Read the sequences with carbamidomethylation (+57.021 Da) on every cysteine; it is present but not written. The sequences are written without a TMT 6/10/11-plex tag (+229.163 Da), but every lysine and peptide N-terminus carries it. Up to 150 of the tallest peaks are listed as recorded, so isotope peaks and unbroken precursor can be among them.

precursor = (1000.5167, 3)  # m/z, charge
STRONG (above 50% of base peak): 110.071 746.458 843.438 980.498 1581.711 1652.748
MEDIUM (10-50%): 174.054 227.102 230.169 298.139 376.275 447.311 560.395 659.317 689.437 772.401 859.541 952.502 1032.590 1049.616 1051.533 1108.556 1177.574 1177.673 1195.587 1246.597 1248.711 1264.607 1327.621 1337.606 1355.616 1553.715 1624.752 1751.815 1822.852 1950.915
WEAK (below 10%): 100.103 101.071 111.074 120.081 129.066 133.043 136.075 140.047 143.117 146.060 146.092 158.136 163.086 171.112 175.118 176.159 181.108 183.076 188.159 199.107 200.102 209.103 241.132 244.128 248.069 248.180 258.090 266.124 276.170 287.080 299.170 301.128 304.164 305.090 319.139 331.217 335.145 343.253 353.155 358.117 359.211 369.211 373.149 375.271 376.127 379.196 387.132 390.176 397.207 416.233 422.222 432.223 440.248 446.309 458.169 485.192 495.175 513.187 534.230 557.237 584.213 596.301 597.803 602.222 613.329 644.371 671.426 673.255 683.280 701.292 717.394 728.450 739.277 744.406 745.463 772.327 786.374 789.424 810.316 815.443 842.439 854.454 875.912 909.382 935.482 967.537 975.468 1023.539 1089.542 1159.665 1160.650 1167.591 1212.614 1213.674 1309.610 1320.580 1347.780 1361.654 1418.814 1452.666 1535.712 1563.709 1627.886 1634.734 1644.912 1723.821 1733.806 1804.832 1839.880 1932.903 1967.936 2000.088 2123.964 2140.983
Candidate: EGENLAHAGSCPEAVAQW(kyn)IGELAK (90%)
Mods: oxidation to kynurenine on W18 | Formula: C124[13C]8H209N33[15N]2O42S | Calculated monoisotopic mass: 2998.5224 Da | Precursor mass error: +2.0 ppm | Explained intensity: 86% | Bond coverage: 22 of 23 | Protein: SCP domain-containing protein (NEMVEDRAFT_v1g243143, A7S659) | Location: 86-109 | Protein's organism: Nematostella vectensis | Neutral mass: 2998.528 Da
Assignments:
- 376.275: y1+
- 447.311: y2+
- 560.395: y3+
- 689.437: y4+
- 746.458: y5+
- 859.541: y6+
- 1049.616: y7+
- 1177.673: y8+
- 1248.711: y9+
- 1347.780: y10+
- 1418.814: y11+
- 1644.912: y13+
- 359.211: b1+
- 416.233: b2+
- 659.317: b4+
- 772.401: b5+
- 843.438: b6+
- 980.498: b7+
- 1051.533: b8+
- 1108.556: b9+
- 1195.587: b10+
- 1355.616: b11+
- 1452.666: b12+
- 1581.711: b13+
- 1652.748: b14+
- 1751.815: b15+
- 1822.852: b16+
- 1950.915: b17+
- 2140.983: b18+
- 671.426: y4-H2O+
- 728.450: y5-H2O+
- 1032.590: y7-NH3+
- 1159.665: y8-H2O+
- 1160.650: y8-NH3+
- 1627.886: y13-NH3+
- 1177.574: b10-H2O+
- 1337.606: b11-H2O+
- 1563.709: b13-H2O+
- 1634.734: b14-H2O+
- 1733.806: b15-H2O+
- 1804.832: b16-H2O+
- 1932.903: b17-H2O+
- 2123.964: b18-NH3+
- 331.217: a1+
- 744.406: a5+
- 815.443: a6+
- 952.502: a7+
- 1023.539: a8+
- 1167.591: a10+
- 1327.621: a11+
- 1553.715: a13+
- 1624.752: a14+
- 1723.821: a15+
- 129.066: internal AG
- 143.117: internal AV-CO
- 171.112: internal AV
- 181.108: internal AH-CO
- 199.107: internal PE-CO
- 200.102: internal AQ
- 209.103: internal AH
- 227.102: internal PE
- 248.069: internal SC
- 258.090: internal CP
- 266.124: internal HAG
- 276.170: internal W(kyn)I-CO
- 287.080: internal GSC-H2O
- 298.139: internal PEA
- 299.170: internal NLA
- 304.164: internal W(kyn)I
- 305.090: internal GSC
- 319.139: internal QW(kyn)
- 353.155: internal HAGS
- 376.127: internal AGSC
- 387.132: internal CPE
- 390.176: internal AQW(kyn)
- 397.207: internal PEAV
- 432.223: internal QW(kyn)I
- 458.169: internal CPEA
- 596.301: internal PEAVAQ
- 101.071: imm Q
- 110.071: imm H
- 133.043: imm C(cam)
- 230.169: whole tag
- 111.074: imm H isotope

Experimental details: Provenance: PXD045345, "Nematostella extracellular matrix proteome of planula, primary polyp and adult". The sample was sourced from Nematostella vectensis. Recorded for this sample: material: decellularized mesoglea (extracellular matrix). Protein cleavage by trypsin. The mass spectrometer used for acquisition was Q Exactive.